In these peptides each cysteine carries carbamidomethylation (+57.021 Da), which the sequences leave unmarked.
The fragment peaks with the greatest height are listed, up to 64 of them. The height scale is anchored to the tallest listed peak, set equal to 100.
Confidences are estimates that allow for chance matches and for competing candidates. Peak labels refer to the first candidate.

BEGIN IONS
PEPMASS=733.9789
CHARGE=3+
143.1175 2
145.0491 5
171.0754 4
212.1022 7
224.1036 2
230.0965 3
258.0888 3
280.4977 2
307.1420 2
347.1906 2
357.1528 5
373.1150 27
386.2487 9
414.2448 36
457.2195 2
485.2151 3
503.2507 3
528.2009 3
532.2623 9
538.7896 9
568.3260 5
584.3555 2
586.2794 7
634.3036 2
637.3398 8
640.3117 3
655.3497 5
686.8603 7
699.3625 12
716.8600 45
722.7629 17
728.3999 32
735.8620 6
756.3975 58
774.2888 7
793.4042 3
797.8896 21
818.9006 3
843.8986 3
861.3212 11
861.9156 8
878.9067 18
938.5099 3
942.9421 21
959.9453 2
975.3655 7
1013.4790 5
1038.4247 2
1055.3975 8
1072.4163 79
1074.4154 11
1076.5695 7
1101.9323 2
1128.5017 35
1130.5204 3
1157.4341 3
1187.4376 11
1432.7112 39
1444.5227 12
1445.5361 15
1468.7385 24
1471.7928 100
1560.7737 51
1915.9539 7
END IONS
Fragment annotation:
y2 307.1420
y6 774.2888
y7 861.3212
y8 975.3655
y9 1072.4163
y10 1187.4376
y12 1444.5227
y12++ 722.7629
b4 414.2448
b7 655.3497
b8 756.3975
b10 1013.4790
b11 1128.5017
y9-NH3 1055.3975
y9-NH3++ 528.2009
b7-H2O 637.3398
a4 386.2487
a8 728.3999
int(PCD) 373.1150
y12 isotope 1445.5361
Candidates: {"RGTVPGSTPCDPNSGSCYCK": 0.99}
Elemental formula: C87H138N28O33S3
Precursor error: +0.2 ppm
Share of listed intensity explained: 45%
From protein: Laminin subunit beta-2 (LAMB2, P55268)
Protein positions: 475-494
Species: Homo sapiens
Specificity: one end was not made by the enzyme
Order not fixed by the main ion series: R1-V4, P5-S7, P9-C10, G15-Y18, C19-K20

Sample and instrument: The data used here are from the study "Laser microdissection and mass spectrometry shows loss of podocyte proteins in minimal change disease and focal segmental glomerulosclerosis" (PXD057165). organism=Homo sapiens. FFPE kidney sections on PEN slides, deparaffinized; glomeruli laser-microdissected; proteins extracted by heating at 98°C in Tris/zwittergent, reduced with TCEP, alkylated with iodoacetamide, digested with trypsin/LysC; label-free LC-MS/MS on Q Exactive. Sample details: material: kidney glomeruli (laser-microdissected, FFPE biopsy); clinical group: minimal change disease. Enzyme used for proteolysis: trypsin. Mass spectrometer used: Q Exactive.